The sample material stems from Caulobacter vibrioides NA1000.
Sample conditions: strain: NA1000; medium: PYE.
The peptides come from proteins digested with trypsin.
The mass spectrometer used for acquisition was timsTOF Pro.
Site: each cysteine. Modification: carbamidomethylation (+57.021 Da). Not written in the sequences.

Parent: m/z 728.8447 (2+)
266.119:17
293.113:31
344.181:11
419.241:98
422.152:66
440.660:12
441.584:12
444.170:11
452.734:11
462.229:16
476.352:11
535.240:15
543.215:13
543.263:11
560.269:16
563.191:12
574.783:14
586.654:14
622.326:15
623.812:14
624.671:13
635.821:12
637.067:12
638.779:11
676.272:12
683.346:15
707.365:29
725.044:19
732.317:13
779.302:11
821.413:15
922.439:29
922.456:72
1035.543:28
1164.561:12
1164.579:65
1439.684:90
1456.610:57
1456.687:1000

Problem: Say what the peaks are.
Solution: y3 +PFR = 419.241 | y5 +CK = 707.365 | y6 +N = 821.413 | y7 +T = 922.456 | y8 +I = 1035.543 | y9 +E = 1164.579 | b2 +YE = 293.113 | b3 +E = 422.152 | b4 +I = 535.240 | b6-H2O = 732.317 | precursor = 1456.687 | int(EIT) = 344.181

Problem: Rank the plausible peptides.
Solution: YEEITNCKPFR
Probability: 99%

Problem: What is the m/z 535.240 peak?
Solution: It is b4 at m/z 535.240: the first 4 residues (YEEI), charge 1+.